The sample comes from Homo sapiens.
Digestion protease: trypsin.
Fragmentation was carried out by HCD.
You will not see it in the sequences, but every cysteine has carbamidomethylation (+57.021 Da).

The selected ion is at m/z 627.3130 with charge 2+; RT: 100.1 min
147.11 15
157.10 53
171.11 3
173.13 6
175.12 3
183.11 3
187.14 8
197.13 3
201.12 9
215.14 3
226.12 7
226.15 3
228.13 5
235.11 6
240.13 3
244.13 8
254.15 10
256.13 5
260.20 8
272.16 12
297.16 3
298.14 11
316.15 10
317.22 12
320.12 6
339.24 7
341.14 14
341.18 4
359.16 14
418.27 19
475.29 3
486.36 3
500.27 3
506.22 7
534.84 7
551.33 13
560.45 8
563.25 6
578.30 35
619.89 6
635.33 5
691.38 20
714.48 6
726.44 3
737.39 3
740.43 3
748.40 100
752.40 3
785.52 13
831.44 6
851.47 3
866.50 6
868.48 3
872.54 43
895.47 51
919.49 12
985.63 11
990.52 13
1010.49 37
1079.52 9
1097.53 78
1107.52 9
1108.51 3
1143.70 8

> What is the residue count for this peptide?
Its length is 11 residues.

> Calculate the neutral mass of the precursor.
1252.611 Da, i.e. (m/z − 1.00728) × 2.

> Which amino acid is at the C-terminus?
Lysine, K.

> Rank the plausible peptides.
{"[Carbamyl]-LSDFGLCTGLK": "99%"}

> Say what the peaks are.
147.11 y1 +K, 260.20 y2 +L, 317.22 y3 +G, 418.27 y4 +T, 578.30 y5 +C, 691.38 y6 +L, 748.40 y7 +G, 895.47 y8 +F, 1010.49 y9 +D, 1097.53 y10 +S, 157.10 b1 +[Carbamyl]-L, 244.13 b2 +S, 359.16 b3 +D, 506.22 b4 +F, 563.25 b5 +G, 1107.52 b10, 1079.52 y10-H2O, 226.12 b2-H2O, 341.14 b3-H2O, 171.11 internal-GL, 254.15 internal-TGL-H2O, 272.16 internal-TGL, 320.12 internal-DFG

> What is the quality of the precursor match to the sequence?
We calculate m/z 627.3134, so the error is -0.6 ppm.

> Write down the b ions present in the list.
b1, b2, b3, b4, b5 and b10.